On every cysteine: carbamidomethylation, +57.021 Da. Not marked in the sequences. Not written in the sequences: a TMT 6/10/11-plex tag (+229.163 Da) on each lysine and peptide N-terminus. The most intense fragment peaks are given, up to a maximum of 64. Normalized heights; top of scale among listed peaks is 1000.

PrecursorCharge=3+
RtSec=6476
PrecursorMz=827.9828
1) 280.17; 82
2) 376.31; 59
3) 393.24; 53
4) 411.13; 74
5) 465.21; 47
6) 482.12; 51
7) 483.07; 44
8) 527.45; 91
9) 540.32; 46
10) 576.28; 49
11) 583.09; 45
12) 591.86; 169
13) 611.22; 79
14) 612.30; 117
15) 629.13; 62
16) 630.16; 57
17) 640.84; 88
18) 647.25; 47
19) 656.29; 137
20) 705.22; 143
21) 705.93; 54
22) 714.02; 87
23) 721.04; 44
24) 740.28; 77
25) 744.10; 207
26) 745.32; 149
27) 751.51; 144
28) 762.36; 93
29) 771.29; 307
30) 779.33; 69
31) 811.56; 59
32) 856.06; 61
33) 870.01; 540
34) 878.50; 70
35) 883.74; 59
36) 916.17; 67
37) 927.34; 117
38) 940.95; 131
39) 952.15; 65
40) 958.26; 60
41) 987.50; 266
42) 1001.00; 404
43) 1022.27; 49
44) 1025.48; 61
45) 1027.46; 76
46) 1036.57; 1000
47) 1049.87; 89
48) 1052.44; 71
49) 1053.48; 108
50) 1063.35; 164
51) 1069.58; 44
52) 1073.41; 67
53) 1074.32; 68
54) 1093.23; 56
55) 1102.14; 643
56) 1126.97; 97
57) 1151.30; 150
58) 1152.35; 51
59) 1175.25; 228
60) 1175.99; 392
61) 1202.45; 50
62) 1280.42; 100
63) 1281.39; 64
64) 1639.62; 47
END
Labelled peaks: 1036.57 -> b15(2+); 1102.14 -> b16(2+); 870.01 -> b12(2+); 1001.00 -> b14(2+); 771.29 -> b11-98(2+); 987.50 -> b15-98(2+); 1175.25 -> b17(2+); 744.10 -> y6; 591.86 -> b8-98(2+); 1151.30 -> b7; 705.22 -> b9(2+); 656.29 -> b9-98(2+); 927.34 -> b13(2+); 1280.42 -> b8; 640.84 -> b8(2+); 714.02 -> b10-98(2+); 280.17 -> y2; 740.28 -> b4; 1027.46 -> b15-18(2+); 411.13 -> y3; 878.50 -> b13-98(2+); 1073.41 -> y9; 1281.39 -> b8 M+1; 629.13 -> y5; 958.26 -> y8; 393.24 -> b1; 482.12 -> y4; 1152.35 -> b7 M+1; 1202.45 -> y10; 1022.27 -> b6; 1639.62 -> b11; 465.21 -> y4-17; 540.32 -> b2; 583.09 -> a3
Proposed peptides:
#1 YFAES[Phospho]DEEEDDVDFAMFN | near certain
Modifications: phosphorylation on S5
Molecular formula: C103[13C]4H146N20[15N]O43PS
Calculated monoisotopic mass: 2480.9446 Da
Mass error: -7.3 ppm
Share of listed intensity explained: 68%
Backbone bonds with an ion: 15 of 17
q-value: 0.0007
From protein: DNA topoisomerase 2-beta (TOP2B, Q02880)

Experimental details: Derived from Homo sapiens. The sample: strain: HEK293T; material: cells; extract: phosphopeptide enrichment (Fe-NTA); fraction: 3. The peptides result from digestion with trypsin. Fragment spectra were generated by CID and measured on Orbitrap Fusion Lumos. Fragments were measured at unit resolution, so match them within 0.5 m/z.